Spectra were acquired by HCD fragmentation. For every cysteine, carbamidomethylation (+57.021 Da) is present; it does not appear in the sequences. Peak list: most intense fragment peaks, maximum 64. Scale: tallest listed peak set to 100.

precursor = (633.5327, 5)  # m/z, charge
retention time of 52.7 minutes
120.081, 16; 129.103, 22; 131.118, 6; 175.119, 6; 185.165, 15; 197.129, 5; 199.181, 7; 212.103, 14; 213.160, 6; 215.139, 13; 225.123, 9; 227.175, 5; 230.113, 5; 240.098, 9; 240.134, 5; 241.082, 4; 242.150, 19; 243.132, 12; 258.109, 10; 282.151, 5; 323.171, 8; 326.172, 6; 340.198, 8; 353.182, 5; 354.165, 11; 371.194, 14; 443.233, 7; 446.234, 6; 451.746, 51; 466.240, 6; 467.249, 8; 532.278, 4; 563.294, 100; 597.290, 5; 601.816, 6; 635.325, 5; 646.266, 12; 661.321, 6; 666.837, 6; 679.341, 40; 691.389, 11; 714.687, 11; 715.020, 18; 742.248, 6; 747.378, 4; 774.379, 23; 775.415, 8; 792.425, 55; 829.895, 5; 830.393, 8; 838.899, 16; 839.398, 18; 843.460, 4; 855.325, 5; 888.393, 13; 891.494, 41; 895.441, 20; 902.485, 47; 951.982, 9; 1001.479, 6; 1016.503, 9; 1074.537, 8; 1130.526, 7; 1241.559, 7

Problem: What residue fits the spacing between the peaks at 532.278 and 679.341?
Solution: With a residue mass of 147.068, phenylalanine (F) matches the gap of 147.063.

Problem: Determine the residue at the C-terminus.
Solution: R = arginine.

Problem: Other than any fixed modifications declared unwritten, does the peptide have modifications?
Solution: No modifications to list.

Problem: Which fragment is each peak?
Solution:
175.12  y(1)
466.24  y(4)
563.29  y(5)
282.15  y(5)²⁺
691.39  y(6)
902.49  y(8)
451.75  y(8)²⁺
1074.54  y(10)
601.82  y(11)²⁺
774.38  y(14)²⁺
838.90  y(15)²⁺
895.44  y(16)²⁺
597.29  y(16)³⁺
951.98  y(17)²⁺
1016.50  y(18)²⁺
532.28  b(5)
679.34  b(6)
792.43  b(7)
891.49  b(8)
443.23  y(8)-NH3²⁺
829.90  y(15)-H2O²⁺
240.13  b(2)-NH3
120.08  b(2)-H2O²⁺
843.46  b(15)-H2O²⁺
185.17  internal-LV-CO
199.18  internal-IL-CO
212.10  internal-PN
213.16  internal-LV
215.14  internal-EI-CO
225.12  internal-EI-H2O
227.18  internal-IL
230.11  internal-QE-CO
240.10  internal-QE-H2O
242.15  internal-LQ
243.13  internal-EI
258.11  internal-QE
340.20  internal-PNK
353.18  internal-LQE-H2O
371.19  internal-LQE
830.39  y(15)-H2O²⁺ isotope
839.40  y(15)²⁺ isotope

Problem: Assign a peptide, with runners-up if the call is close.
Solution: {"KQSTSFLVLQEILESEEKGDPNKPSGFR": 0.99}

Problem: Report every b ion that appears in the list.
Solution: b5, b6, b7 and b8.

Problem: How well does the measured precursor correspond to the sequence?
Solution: m/z calculated: 633.5312. Resulting error: +2.3 ppm.